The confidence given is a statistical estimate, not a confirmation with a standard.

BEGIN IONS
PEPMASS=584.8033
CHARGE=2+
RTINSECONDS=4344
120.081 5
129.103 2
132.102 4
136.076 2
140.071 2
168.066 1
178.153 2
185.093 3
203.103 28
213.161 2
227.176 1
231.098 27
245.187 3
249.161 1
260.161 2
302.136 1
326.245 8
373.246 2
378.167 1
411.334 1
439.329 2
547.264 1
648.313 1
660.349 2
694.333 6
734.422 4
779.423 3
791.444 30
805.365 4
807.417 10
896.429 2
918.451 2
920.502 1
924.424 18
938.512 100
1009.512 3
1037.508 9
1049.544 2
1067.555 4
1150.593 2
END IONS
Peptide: TEFGGRFELL
Chance of being right: 0.99
Next best: none close
Modified residues: none
Precursor mass error: -0.3 ppm
Cleavages seen: 7 of 9
Protein: 3'-5' exoribonuclease HELZ2 (HELZ2, Q9BYK8)
Order not fixed by the main ion series: G5-R6, F7-E8
Identified fragments: 938.512: y(8) | 791.444: y(7) | 203.103: a(2) | 231.098: b(2) | 924.424: b(8) | 1037.508: b(9) | 120.081: imm. F | 132.102: y(1) | 734.422: y(6) | 1067.555: y(9) | 245.187: y(2) | 1009.512: a(9) | 896.429: a(8) | 1049.544: y(9)-H2O | 227.176: y(2)-H2O | 920.502: y(8)-H2O | 378.167: b(3) | 648.313: b(6)

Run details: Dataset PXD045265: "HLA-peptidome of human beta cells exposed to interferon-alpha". Origin (species): Homo sapiens. Conditions of this sample: strain: ECN90 beta-cell line; material: pancreatic beta cells; treatment: interferon-alpha; fraction: even HPLC fractions pool. Digestion enzyme: none used. Spectrometer: Q Exactive HF.